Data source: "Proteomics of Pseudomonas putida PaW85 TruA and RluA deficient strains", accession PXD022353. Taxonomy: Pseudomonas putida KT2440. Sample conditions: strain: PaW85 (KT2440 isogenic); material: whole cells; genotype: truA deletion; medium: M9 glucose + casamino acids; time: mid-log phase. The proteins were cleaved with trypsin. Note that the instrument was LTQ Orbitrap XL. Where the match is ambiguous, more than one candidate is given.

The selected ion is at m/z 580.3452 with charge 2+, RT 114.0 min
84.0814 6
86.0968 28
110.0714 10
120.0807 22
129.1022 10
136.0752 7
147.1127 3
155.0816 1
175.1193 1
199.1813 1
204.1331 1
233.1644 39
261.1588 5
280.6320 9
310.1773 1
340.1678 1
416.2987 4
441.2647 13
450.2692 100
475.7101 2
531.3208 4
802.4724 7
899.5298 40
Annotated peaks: [(175.1193, "y1 +R"), (416.2987, "y3 +KL"), (531.3208, "y4 +D"), (802.4724, "y7 +GTL"), (899.5298, "y8 +P"), (450.2692, "y8++"), (261.1588, "b2 +FI"), (441.2647, "y8-H2O++"), (233.1644, "a2"), (155.0816, "internal PG"), (84.0814, "immonium K-NH3"), (86.0968, "immonium L/I"), (120.0807, "immonium F")]
Assignment: FIPGTLDKLR
Probability: 99%
Mods: none
Chemical formula: C54H90N14O14
Matched intensity: 85%
Cleavages seen: 5 of 9
Protein match: Ribulose-phosphate 3-epimerase (rpe, Q88QS3)
Residues: 150-159
Order not fixed by the main ion series: F1-I2, G4-L6, K8-L9